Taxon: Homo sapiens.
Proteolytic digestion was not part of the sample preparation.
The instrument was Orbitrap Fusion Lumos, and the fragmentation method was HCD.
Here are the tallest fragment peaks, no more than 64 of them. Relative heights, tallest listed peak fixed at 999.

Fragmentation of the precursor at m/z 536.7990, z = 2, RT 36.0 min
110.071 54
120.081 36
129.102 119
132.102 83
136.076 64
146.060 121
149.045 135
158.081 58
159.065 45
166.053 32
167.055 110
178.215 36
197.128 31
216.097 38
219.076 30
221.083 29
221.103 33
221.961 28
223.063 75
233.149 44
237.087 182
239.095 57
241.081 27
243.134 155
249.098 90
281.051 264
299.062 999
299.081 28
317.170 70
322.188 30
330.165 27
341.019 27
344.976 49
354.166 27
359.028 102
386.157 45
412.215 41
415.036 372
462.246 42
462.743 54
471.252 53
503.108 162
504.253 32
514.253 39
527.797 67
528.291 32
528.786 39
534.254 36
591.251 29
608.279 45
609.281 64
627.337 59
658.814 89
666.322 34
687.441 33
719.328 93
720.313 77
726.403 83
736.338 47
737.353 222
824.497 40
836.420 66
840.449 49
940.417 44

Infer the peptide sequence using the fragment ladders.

Precursor neutral mass is 1071.583 Da (m/z 536.7990, charge state 2+).

Take water plus a proton (19.018) as the start and read the y series from the C-terminus:
y1 132.102: +113.084 = L/I
y2 233.149: +101.047 = T
y? 687.441: +454.292 = residues left unassigned
y? 824.497: +137.056 = H
What is left from the last y ion to MH+: 248.09 = perhaps M(+15.99) + T (order unknown)

b series, reading in from the N-terminus, initial value a proton (1.007):
b2 249.098: +248.091 = perhaps M(+15.99) + T (order unknown)
b3 386.157: +137.059 = H
b4 514.253: +128.096 = K
b5 627.337: +113.084 = L/I
b6 726.403: +99.066 = V
b7 840.449: +114.046 = N
Going from the last b ion to the whole peptide (MH+ minus water): 214.13 = perhaps L/I + T (order unknown)

Sequence with mass gaps: [gap 248.091]HKLVNTL. Read L as L or I.

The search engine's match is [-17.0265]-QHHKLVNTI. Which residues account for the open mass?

[-17.0265]-QH weighs 248.091, for the gap of 248.091.
Whole peptide: calculated 1071.583 Da, measured 1071.583.

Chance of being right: 99%
Fragment annotation: imm. H 110.071 | y1 132.102 | a2 221.103 | y2 233.149 | b2 249.098 | y3-NH3 330.165 | b3 386.157 | b7-NH3++ 412.215 | b8-H2O++ 462.246 | b8-NH3++ 462.743 | b8++ 471.252 | b4 514.253 | prec-H2O++ 527.797 | prec-NH3++ 528.291 | b5 627.337 | y6 687.441 | b6 726.403 | y7 824.497 | b7 840.449